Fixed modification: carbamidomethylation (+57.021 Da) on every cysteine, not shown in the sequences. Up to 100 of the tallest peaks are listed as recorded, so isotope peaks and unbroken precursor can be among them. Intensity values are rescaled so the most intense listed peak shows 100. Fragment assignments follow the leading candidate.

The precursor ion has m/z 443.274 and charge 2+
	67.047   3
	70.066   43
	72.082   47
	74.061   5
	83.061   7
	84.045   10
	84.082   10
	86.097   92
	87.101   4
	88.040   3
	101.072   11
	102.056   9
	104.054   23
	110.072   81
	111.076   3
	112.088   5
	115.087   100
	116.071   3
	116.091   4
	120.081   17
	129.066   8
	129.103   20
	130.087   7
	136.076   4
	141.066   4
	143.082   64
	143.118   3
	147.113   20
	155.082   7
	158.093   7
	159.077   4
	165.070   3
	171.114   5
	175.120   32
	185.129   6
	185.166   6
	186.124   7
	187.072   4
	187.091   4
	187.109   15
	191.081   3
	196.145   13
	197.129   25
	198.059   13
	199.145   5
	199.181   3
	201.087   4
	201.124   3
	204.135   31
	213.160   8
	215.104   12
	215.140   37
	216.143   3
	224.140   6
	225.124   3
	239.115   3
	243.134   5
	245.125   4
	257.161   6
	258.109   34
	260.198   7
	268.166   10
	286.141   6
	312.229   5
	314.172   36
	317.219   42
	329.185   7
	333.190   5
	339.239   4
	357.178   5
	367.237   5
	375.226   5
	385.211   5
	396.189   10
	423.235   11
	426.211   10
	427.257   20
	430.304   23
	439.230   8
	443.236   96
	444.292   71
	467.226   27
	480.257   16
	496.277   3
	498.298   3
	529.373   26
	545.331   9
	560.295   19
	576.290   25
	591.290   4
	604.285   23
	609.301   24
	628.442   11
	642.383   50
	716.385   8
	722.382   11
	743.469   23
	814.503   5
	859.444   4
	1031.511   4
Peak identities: 72.08: Imm-V, 84.08: Imm-K-NH3, 86.10: Imm-L/I, 87.10: Imm-L/I isotope, 88.04: Imm-D, 115.09: a2, 116.09: a2 isotope, 129.10: y1-H2O, 130.09: y1-NH3, 143.08: b2, 147.11: y1, 186.12: y2-H2O, 187.11: y2-NH3, 204.14: y2, 258.11: b3, 286.14: internal ADV, 312.23: internal VVI, 314.17: internal DVV, 317.22: y3, 329.19: a4, 357.18: b4, 385.21: internal ADVV, 427.26: internal DVVI, 430.30: y4, 529.37: y5, 628.44: y6, 743.47: y7, 814.50: y8
Proposed sequence: AADVVILGK
Estimated confidence: almost certain
Modified residues: none
Molecular formula: C40H72N10O12
Matched intensity: 42%
Backbone bonds with an ion: 8 of 8
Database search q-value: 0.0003
From protein: Glutamyl-tRNA(Gln) amidotransferase subunit A (gatA1, A0ABY3YZT0)
Position in protein: 114-122
Species: Streptomyces rimosus
Residues the ladder does not order: none

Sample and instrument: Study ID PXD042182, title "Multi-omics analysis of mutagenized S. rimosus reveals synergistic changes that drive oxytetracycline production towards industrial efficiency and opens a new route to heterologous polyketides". Sample from Streptomyces rimosus subsp. rimosus. Recorded for this sample: material: cells. Digest: trypsin. The peptides were measured on Q Exactive HF. Fragment peaks have been charge-reduced to 1+ wherever their charge could be determined.